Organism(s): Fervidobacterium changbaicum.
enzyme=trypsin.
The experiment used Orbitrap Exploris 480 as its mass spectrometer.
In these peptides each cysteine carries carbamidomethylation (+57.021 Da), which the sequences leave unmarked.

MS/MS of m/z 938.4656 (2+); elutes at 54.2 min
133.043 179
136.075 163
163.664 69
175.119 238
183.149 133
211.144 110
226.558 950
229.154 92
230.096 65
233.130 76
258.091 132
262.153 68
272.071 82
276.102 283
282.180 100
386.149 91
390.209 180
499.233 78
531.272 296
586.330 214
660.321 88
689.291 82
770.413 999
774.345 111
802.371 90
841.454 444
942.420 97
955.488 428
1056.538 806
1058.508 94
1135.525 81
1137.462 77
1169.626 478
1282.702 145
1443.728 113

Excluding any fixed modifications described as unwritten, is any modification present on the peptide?
The answer is no.

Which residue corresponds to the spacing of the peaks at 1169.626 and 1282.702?
With a residue mass of 113.084, leucine or isoleucine (L/I) matches the gap of 113.076.

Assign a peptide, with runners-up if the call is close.
TSSGTCLLTNAPSPVSQR
Confidence: 0.99
Next best: none close

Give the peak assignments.
C(cam) immonium at 133.043, y1 at 175.119, y3 at 390.209, y5 at 586.330, b7-H2O at 689.291, y7 at 770.413, b8-H2O at 802.371, y8 at 841.454, y9 at 955.488, y10 at 1056.538, y11 at 1169.626, y12 at 1282.702

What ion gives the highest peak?
It is y7 at m/z 770.413: the last 7 residues (PSPVSQR), charge 1+.

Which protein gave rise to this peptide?
Aspartate--tRNA ligase (aspS, A0ABX5QSK6), residues 546 to 563.

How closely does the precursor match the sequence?
Theoretical m/z = 938.4651, thus error = +0.5 ppm.

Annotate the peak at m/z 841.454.
m/z 841.454 is identified as y8, representing the last 8 residues (APSPVSQR), charge 1+.